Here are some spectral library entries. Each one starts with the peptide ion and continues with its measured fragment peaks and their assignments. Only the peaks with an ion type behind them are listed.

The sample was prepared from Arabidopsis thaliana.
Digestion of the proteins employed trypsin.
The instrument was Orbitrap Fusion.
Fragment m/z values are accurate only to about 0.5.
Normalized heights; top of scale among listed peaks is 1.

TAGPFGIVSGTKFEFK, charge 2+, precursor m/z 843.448
(145.2,0.18) (a2)
(147.2,0.25) (y1)
(155.0,0.25) (b2-H2O)
(173.0,0.23) (b2)
(294.2,0.44) (y2)
(472.1,0.19) (y8 2+)
(513.2,0.20) (b6-H2O)
(729.0,0.34) (y13 2+)
(757.9,0.48) (y14 2+)
(856.3,0.19) (y7)
(943.6,0.60) (y8)
(1042.6,1.00) (y9)
(1043.6,0.75) (y9 isotope)
(1155.7,0.39) (y10)
(1156.7,0.27) (y10 isotope)
(1212.6,0.45) (y11)
(1213.7,0.41) (y11 isotope)
(1359.7,0.16) (y12)
Certainty: 99%

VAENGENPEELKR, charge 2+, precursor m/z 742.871
(143.1,0.27) (a2)
(171.1,0.43) (b2)
(175.2,0.26) (y1)
(300.1,0.11) (b3)
(303.2,0.14) (y2)
(414.2,0.08) (b4)
(416.3,0.14) (y3)
(545.3,0.15) (y4)
(593.4,0.22) (y10 2+)
(648.8,0.13) (y11-H2O 2+)
(657.8,0.29) (y11 2+)
(693.4,0.27) (y12 2+)
(771.4,1.00) (y6)
(772.5,0.28) (y6 isotope)
(868.5,0.11) (y7-NH3)
(885.5,0.50) (y7)
(886.5,0.22) (y7 isotope)
(1014.5,0.16) (y8)
(1015.5,0.09) (y8 isotope)
(1071.6,0.38) (y9)
(1072.6,0.25) (y9 isotope)
(1168.5,0.09) (y10-NH3)
(1185.6,0.38) (y10)
(1186.6,0.21) (y10 isotope)
(1297.7,0.11) (y11-NH3)
(1314.7,0.15) (y11)
(1315.7,0.13) (y11 isotope)
Certainty: 99%

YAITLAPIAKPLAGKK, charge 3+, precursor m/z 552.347
(136.2,0.31) (immonium Y)
(207.2,0.54) (a2)
(217.0,0.12) (b2-H2O)
(235.1,0.58) (b2)
(449.0,0.12) (b4 or b9-H2O 2+)
(463.3,0.13) (y9 2+)
(511.9,1.00) (y10 2+)
(547.4,0.43) (y11 2+)
(603.9,0.23) (y12 2+)
(613.3,0.30) (y6)
(654.4,0.41) (y13 2+)
(711.0,0.28) (y14 2+)
(741.4,0.13) (y7)
(812.5,0.27) (y8)
(1022.8,0.65) (y10)
(1023.8,0.30) (y10 isotope)
(1093.7,0.14) (y11)
Certainty: 99%